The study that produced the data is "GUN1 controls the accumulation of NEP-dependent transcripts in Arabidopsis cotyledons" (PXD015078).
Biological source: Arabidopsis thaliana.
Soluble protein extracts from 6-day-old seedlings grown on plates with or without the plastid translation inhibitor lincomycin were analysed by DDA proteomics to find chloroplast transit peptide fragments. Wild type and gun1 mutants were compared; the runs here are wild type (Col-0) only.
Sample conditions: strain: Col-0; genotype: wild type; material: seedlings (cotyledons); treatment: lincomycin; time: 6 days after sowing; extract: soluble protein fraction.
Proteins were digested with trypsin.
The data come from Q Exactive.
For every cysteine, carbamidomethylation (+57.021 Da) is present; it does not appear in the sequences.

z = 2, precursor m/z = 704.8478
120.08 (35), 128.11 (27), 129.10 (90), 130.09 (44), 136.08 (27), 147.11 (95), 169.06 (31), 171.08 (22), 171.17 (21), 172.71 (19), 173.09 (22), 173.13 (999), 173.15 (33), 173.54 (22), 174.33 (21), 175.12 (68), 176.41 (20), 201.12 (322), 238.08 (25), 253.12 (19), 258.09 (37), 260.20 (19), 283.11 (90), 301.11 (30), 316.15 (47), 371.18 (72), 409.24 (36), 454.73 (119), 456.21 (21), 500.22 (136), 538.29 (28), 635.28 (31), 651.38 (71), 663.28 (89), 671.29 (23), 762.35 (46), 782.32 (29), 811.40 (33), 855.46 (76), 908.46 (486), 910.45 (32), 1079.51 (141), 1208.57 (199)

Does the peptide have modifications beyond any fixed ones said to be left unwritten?
No modification to report.

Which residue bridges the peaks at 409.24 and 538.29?
The peaks are 129.05 apart, matching glutamate (E) with residue mass 129.04.

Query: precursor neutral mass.
M = (m/z − 1.00728) × 2 = 1407.681 Da.

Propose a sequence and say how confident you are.
TVEGNPCLEYVK - 99%

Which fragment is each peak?
147.11 -> y1, 409.24 -> y3, 538.29 -> y4, 651.38 -> y5, 811.40 -> y6, 908.46 -> y7, 454.73 -> y7(2+), 1079.51 -> y9, 1208.57 -> y10, 201.12 -> b2, 129.10 -> y1-H2O, 130.09 -> y1-NH3, 173.13 -> a2, 258.09 -> internal PC, 283.11 -> internal EGN-H2O, 301.11 -> internal EGN, 371.18 -> internal PCL, 500.22 -> internal PCLE, 663.28 -> internal PCLEY, 762.35 -> internal PCLEYV, 136.08 -> immonium Y

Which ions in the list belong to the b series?
b2.

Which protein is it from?
Tyrosine--tRNA ligase 2, cytoplasmic (At1g28350, F4HWL4), residues 655 to 666 (not unique: other genes encoding it, 3).